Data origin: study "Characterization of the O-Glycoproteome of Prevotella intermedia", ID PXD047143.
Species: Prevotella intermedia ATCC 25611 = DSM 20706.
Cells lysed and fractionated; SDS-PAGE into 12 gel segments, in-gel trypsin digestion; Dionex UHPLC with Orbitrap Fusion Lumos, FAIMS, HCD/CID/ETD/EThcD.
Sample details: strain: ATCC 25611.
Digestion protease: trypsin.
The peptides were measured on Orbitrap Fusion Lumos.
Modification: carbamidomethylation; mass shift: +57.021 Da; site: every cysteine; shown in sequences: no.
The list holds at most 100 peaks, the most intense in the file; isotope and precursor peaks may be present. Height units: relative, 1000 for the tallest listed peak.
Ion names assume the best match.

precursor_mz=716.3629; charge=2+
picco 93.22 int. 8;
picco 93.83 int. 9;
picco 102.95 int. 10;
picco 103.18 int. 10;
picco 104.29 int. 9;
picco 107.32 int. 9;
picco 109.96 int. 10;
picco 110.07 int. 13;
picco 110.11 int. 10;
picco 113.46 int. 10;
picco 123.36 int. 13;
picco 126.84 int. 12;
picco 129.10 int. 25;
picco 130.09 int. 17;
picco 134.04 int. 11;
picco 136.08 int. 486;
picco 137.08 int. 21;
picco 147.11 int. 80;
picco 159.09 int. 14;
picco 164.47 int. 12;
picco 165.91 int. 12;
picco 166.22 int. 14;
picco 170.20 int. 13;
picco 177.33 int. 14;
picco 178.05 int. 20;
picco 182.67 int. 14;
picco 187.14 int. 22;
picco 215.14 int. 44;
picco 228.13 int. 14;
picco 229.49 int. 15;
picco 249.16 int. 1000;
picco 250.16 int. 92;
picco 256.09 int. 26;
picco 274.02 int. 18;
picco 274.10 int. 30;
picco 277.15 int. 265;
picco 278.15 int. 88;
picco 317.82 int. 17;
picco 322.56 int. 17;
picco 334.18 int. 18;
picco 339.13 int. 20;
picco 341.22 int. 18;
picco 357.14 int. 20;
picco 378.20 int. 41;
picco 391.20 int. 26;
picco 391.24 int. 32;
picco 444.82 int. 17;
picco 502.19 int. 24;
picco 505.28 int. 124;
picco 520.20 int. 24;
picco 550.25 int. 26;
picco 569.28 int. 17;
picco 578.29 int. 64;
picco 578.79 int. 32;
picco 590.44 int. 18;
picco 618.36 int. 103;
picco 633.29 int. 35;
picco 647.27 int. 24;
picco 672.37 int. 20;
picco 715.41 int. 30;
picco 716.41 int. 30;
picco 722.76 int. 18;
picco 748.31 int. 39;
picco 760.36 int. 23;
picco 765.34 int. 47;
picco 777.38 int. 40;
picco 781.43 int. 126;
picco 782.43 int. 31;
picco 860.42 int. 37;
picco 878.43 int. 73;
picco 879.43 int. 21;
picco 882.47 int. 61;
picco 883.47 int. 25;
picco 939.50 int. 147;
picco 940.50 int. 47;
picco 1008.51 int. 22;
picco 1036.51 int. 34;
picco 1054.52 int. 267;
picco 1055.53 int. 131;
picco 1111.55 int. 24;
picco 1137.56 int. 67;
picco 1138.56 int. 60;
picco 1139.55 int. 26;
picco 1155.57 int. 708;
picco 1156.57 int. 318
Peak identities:
147.11	y1 +K
278.15	y2 +M
391.24	y3 +I
505.28	y4 +N
618.36	y5 +L
781.43	y6 +Y
882.47	y7 +T
939.50	y8 +G
1054.52	y9 +N[+0.9840]
1155.57	y10 +T
578.29	y10^2
277.15	b2 +YI
378.20	b3 +T
550.25	b5 +N[+0.9840]G
129.10	y1-H2O
130.09	y1-NH3
1036.51	y9-H2O
569.28	y10-H2O^2
633.29	b6-H2O
249.16	a2
187.14	int IT-CO
215.14	int IT
228.13	int LN
256.09	int TN[+0.9840]G-H2O
274.10	int TN[+0.9840]G
341.22	int LNI
391.20	int YLN
136.08	imm Y
137.08	imm Y iso1
250.16	a2 iso1
578.79	y10^2 iso1
782.43	y6 iso1
883.47	y7 iso1
940.50	y8 iso1
1055.53	y9 iso1
1156.57	y10 iso1
Candidate: YITN[+0.9840]GTYLNIMK, 99%
PTMs: deamidation on N4
Error: -0.2 ppm
Explained intensity: 81%
Backbone bonds with an ion: 10 of 11
Neutral mass: 1430.711 Da